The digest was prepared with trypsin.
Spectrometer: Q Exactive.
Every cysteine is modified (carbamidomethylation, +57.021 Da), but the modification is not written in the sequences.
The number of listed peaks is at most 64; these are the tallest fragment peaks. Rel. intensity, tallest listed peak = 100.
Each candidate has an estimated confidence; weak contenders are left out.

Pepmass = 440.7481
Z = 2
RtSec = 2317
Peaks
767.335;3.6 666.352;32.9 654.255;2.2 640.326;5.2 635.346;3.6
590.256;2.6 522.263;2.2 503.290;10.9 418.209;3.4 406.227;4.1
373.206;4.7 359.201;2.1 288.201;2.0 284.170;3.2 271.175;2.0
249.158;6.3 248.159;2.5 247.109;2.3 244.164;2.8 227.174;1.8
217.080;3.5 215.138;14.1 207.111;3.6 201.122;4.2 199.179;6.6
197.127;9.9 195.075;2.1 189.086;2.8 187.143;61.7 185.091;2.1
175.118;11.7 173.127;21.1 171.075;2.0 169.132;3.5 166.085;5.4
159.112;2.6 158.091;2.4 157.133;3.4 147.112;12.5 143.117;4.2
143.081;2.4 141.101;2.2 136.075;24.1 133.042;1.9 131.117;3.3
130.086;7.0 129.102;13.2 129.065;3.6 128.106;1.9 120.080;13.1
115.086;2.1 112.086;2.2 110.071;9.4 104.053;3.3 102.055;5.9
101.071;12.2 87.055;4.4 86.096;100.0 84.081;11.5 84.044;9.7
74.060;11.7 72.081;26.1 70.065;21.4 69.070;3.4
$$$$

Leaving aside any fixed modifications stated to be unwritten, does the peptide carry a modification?
No reportable modification.

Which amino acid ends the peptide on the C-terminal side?
Arginine [R].

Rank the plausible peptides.
TLYSQIR
Assignment confidence: highly likely

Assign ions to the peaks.
86.10 is imm(L/I), 187.14 is a2, 666.35 is y5, 136.08 is imm(Y), 215.14 is b2, 101.07 is imm(Q), 74.06 is a1, 175.12 is y1, 503.29 is y4, 197.13 is b2-H2O, 84.04 is imm(Q-NH3), 158.09 is y1-NH3, 112.09 is imm(R-NH3), 288.20 is y2, 271.18 is y2-NH3

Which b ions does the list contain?
b2.

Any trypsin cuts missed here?
Missed cleavages: none.